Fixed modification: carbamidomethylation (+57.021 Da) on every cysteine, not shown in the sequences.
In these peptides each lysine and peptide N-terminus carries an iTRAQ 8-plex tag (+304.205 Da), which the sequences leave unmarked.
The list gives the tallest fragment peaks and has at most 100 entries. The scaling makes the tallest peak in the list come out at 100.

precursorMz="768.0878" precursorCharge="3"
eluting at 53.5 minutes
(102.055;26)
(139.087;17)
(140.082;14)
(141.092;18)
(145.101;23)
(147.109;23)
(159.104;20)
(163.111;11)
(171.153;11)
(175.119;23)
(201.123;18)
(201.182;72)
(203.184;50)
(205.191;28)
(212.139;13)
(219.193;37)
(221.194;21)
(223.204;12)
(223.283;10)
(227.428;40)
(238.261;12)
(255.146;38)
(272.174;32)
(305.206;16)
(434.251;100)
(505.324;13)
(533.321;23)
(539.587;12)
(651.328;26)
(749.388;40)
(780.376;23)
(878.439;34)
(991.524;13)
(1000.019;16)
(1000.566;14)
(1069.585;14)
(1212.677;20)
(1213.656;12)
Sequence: EVTDEIVKEFMTPR - confident
Modifications: only the fixed ones | Calculated mass: 2301.2500 Da | Precursor mass error: -3.7 ppm | Explained intensity: 45% | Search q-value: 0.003 | Precursor neutral mass: 2301.242 Da | Residues the ladder does not order: T3-D4, F10-T12
Labelled peaks:
175.12 → y1
272.17 → y2
651.33 → y5
780.38 → y6
1212.68 → y7
434.25 → b1
533.32 → b2
749.39 → b4
878.44 → b5
991.52 → b6
255.15 → y2-NH3
505.32 → a2
201.12 → int VT
102.06 → E immonium

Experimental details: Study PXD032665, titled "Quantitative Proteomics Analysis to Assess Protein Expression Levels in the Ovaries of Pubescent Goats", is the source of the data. The sample originates from Capra hircus. Recorded for this sample: strain: Anhui white goat; material: ovary; itraq mix: prepubertal and pubertal ovaries. The digesting enzyme was trypsin. Which instrument? Q Exactive HF.